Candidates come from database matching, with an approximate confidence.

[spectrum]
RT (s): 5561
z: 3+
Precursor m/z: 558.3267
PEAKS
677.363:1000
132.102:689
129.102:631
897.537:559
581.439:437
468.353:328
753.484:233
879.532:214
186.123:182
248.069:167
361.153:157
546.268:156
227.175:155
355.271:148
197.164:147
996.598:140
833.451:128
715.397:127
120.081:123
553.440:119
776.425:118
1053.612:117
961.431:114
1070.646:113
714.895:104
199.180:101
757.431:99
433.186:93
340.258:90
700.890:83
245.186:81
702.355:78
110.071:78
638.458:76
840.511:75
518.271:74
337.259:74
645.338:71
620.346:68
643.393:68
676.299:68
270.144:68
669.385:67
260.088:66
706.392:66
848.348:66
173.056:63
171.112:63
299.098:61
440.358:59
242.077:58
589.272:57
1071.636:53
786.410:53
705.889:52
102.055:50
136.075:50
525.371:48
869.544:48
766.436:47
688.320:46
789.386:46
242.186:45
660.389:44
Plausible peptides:
1) KLLLIGDSGVGKSC[+57.0215]LL, probability 90%
PTMs: carbamidomethylation on C14
Chemical formula: C74H133N19O22S
Intensity explained: 69%
Order not fixed by the main ion series: K1-L2, K12-C14
Fragment annotation: 677.363 y6, 132.102 y1, 897.537 b9, 581.439 b5, 468.353 b4, 753.484 b7, 879.532 b9-H2O, 186.123 internal GK, 248.069 internal SC[+57.0215], 361.153 internal SC[+57.0215]L, 227.175 y2-H2O, 355.271 b3, 996.598 b10, 833.451 y8, 715.397 b14^2+ isotope, 553.440 a5, 776.425 y7, 1053.612 b11, 714.895 b14^2+, 433.186 internal GKSC[+57.0215], 340.258 internal LLL, 245.186 y2, 638.458 b6, 840.511 b8, 337.259 b3-H2O, 620.346 y5, 260.088 internal GDS, 706.392 b14-NH3^2+, 173.056 internal GD, 171.112 internal IG, 440.358 a4, 242.077 internal GDS-H2O, 705.889 b14-H2O^2+, 869.544 a9, 242.186 b2

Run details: The sample comes from Homo sapiens. Experimental condition: material: prefrontal cortex, sarkosyl-insoluble filament extract; clinical group: FTLD-TDP type C; extract: sarkosyl-insoluble, chymotrypsin digest; fraction: 5. Proteins were proteolysed with chymotrypsin. The instrument in this experiment was Q Exactive Plus; ions were fragmented by HCD.